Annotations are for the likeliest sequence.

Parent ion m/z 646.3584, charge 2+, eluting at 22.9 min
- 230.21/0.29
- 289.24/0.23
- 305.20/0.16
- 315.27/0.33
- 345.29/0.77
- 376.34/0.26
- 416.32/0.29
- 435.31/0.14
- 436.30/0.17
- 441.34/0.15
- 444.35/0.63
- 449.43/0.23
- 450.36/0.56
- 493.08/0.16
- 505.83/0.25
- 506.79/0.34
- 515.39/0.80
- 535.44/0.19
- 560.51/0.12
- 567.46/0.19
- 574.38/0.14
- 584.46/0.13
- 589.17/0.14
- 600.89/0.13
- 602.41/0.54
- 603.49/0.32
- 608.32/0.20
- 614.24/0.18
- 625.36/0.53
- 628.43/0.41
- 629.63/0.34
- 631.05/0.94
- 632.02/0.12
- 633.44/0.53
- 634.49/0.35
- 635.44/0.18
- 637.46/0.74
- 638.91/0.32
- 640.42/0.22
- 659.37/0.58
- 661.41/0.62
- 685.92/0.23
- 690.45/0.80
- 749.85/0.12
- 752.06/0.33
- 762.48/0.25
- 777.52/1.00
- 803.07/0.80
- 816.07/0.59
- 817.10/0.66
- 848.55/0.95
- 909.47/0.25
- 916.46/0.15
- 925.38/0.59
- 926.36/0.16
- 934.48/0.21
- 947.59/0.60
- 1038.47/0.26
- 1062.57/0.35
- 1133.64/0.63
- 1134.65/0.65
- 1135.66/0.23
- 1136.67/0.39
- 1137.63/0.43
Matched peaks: 777.52 is y5, 848.55 is y6, 515.39 is b3, 690.45 is y4, 345.29 is b1, 637.46 is parent-18(2+), 444.35 is b2, 947.59 is y7, 659.37 is b5, 602.41 is b4, 633.44 is y3, 416.32 is a2, 376.34 is y1, 916.46 is b7, 574.38 is a4, 584.46 is b4-18
Sequence: (tmt)-DVASGPC(cam)K(tmt) (secure)
Modifications: a TMT 6/10/11-plex tag on the N-terminus, carbamidomethylation on C7 and a TMT 6/10/11-plex tag on K8
Error: +1.1 ppm
Intensity explained: 36%
Protein: Sex comb on midleg-like protein 2 (SCML2, Q9UQR0)
Protein positions: 344-351
Species: Homo sapiens
Observed mass: 1290.702 Da
Order not shown by the fragments: P6-C7

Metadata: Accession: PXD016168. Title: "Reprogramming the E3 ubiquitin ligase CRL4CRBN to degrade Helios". Source organism: Homo sapiens. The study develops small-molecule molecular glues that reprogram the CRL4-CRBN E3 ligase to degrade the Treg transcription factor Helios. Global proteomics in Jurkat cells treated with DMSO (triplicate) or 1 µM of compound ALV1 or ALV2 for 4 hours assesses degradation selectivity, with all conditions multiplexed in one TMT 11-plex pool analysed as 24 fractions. The sample: run type: fraction series; strain: Jurkat; material: cells; health: T-cell acute lymphoblastic leukemia cell line; time: 4 hours; tmt channels: vehicle (DMSO) x3, ALV1 1 µM, ALV2 1 µM; fraction: 11. Digest: trypsin. Recorded with CID fragmentation (instrument: Orbitrap Fusion Lumos). The fragment scans are low resolution (about ±0.5 m/z).